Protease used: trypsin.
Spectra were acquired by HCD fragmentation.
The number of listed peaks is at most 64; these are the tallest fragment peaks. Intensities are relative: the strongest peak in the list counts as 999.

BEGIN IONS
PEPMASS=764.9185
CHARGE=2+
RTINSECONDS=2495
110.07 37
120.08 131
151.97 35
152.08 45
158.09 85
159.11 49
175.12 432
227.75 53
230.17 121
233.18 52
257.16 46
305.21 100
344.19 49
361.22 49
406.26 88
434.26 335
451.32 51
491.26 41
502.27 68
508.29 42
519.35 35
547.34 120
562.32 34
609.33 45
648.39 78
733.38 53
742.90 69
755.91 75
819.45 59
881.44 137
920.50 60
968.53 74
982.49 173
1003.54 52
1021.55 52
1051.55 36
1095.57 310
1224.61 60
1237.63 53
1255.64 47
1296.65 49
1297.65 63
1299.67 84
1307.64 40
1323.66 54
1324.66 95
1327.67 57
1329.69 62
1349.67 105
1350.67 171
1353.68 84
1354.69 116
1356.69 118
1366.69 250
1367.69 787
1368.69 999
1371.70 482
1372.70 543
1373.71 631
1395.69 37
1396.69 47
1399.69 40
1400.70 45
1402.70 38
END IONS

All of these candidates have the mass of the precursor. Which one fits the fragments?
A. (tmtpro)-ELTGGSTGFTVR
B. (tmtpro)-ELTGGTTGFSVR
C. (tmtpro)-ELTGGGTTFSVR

C; (tmtpro)-ELTGGGTTFSVR. Totals of matched b and y ions: 8 for A, 11 for B and 14 for C.

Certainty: high
Fragment annotation:
  120.08 Imm-F
  158.09 y1-17
  175.12 y1
  257.16 y2-17
  305.21 intact tag
  344.19 y3-17
  361.22 y3
  406.26 a1
  434.26 b1
  491.26 y4-17
  508.29 y4
  519.35 a2
  547.34 b2
  609.33 y5
  648.39 b3
  755.91 prec-18^2
  819.45 b6
  881.44 y9
  920.50 b7
  982.49 y10
  1003.54 b8-18
  1021.55 b8
  1095.57 y11
  1237.63 b10-18
  1255.64 b10